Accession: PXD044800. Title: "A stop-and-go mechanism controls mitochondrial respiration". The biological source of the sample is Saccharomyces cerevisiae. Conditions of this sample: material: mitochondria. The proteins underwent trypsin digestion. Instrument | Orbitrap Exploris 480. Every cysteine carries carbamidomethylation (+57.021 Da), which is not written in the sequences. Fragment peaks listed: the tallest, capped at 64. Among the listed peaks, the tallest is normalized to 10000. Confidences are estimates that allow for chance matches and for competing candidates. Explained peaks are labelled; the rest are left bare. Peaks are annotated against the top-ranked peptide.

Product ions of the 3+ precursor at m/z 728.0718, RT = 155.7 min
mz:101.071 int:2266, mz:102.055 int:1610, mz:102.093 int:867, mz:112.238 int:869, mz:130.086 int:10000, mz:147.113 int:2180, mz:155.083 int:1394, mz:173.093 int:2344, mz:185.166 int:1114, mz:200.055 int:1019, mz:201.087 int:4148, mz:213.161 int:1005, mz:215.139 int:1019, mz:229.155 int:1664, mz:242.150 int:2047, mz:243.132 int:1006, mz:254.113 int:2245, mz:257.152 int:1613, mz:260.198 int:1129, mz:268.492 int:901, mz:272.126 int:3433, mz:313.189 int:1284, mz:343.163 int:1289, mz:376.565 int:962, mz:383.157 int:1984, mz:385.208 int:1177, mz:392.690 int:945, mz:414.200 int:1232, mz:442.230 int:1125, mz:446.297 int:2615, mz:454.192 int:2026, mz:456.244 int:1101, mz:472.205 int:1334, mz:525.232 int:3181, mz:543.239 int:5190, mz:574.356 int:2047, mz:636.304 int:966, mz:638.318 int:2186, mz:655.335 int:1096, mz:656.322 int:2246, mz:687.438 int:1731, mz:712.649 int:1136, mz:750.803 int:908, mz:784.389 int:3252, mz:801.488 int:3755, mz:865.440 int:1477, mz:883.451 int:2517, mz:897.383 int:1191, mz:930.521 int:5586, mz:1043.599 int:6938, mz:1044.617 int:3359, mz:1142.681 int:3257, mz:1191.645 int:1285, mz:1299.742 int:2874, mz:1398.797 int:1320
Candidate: no reliable match